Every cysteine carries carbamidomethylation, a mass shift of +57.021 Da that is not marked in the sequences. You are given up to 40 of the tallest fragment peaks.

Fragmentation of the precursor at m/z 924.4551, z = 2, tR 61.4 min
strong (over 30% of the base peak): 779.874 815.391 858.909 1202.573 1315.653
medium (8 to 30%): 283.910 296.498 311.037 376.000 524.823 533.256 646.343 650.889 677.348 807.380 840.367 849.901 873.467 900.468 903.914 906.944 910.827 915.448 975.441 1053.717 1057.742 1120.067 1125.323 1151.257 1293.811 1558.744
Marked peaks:
ion	m/z
y5	533.256
y6	646.343
y8	873.467
b10	975.441
b12	1202.573
b13	1315.653
b15	1558.744
precursor-H2O++	915.448
Plausible peptides: {"TPGFSGADLENLLNEASL": "uncertain"}
Precursor neutral mass: 1846.896 Da

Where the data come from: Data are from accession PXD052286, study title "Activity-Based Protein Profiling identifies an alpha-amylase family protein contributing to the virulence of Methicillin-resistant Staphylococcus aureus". The sample derives from Staphylococcus aureus. The sample: strain: USA300 JE2; material: cells; medium: tryptic soy agar with 100 mM MgCl2; time: 24 h growth; extract: streptavidin enrichment of probe-labelled proteins. The digesting enzyme was trypsin. Peptides were fragmented with CID and the spectra were recorded on LTQ Orbitrap.